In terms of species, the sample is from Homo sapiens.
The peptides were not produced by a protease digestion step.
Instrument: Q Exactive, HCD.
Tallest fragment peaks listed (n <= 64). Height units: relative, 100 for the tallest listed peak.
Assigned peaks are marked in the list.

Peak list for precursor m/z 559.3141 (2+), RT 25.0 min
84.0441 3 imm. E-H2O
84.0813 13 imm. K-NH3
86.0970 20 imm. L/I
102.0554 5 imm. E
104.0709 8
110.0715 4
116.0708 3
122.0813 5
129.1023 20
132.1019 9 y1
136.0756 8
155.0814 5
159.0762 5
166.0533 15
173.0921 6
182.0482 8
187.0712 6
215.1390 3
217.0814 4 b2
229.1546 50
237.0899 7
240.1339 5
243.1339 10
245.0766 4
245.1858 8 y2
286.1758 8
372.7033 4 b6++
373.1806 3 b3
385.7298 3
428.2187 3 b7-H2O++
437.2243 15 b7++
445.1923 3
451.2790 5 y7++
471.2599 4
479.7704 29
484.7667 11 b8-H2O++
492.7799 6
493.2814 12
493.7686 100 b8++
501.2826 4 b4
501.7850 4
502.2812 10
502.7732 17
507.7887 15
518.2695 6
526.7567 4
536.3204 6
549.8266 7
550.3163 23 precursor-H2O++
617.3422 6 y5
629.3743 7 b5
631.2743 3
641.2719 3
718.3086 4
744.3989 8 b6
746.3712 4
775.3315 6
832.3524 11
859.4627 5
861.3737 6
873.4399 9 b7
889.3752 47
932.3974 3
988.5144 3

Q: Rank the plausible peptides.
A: SERKKDELL
Posterior probability: 0.99

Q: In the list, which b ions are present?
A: b2, b3, b4, b5, b6, b7 and b8.

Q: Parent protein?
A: tRNA (guanosine(18)-2'-O)-methyltransferase TARBP1 (TARBP1, Q13395), residues 318 to 326.

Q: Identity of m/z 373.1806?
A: m/z 373.1806 is labelled b3, which refers to the first 3 residues (SER), charge 1+.

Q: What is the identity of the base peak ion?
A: m/z 493.7686, ion b8++, the first 8 residues (SERKKDEL), charge 2+.